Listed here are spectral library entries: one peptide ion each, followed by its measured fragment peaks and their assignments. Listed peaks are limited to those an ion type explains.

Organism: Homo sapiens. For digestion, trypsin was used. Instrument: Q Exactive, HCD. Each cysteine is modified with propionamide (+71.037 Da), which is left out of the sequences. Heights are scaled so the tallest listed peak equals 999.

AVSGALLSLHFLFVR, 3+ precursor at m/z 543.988
120.081 ... 999 (Imm-F), 143.118 ... 897 (a2), 171.113 ... 423 (b2), 175.119 ... 280 (y1)
216.098 ... 225 (internal SGA), 242.149 ... 115 (internal GAL), 329.182 ... 97 (internal SGAL), 534.343 ... 76 (y4)
681.409 ... 120 (y5), 818.466 ... 157 (y6), 931.553 ... 75 (y7), 1018.583 ... 234 (y8)
1131.669 ... 117 (y9)
Conf.: near certain

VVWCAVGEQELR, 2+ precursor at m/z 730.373
101.071 ... 180 (Imm-Q), 102.055 ... 95 (Imm-E), 129.102 ... 362 (internal VG-28), 157.097 ... 177 (internal VG)
159.092 ... 999 (Imm-W), 171.149 ... 309 (a2), 175.119 ... 312 (y1), 199.144 ... 160 (b2)
288.203 ... 157 (y2), 333.137 ... 95 (internal WC-28), 361.132 ... 107 (internal WC), 432.170 ... 85 (internal WCA)
545.305 ... 112 (y4), 830.437 ... 366 (y7), 901.474 ... 606 (y8), 1075.520 ... 518 (y9)
1261.602 ... 236 (y10)
Conf.: near certain

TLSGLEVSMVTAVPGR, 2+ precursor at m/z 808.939
143.118 ... 207 (internal GL-28), 171.113 ... 170 (internal GL), 173.129 ... 195 (internal LS-28), 175.119 ... 451 (y1)
187.144 ... 727 (a2), 197.128 ... 168 (b2-18), 201.124 ... 258 (internal LS), 215.139 ... 477 (b2)
258.145 ... 211 (internal LSG), 329.193 ... 999 (y3), 341.184 ... 205 (b4-18), 387.188 ... 159 (internal SGLE)
428.260 ... 192 (y4), 499.299 ... 172 (y5), 600.349 ... 329 (y6), 699.412 ... 262 (y7)
830.459 ... 202 (y8), 917.488 ... 786 (y9), 1016.560 ... 466 (y10), 1145.597 ... 472 (y11)
1315.700 ... 177 (y13), 1402.737 ... 301 (y14)
Conf.: near certain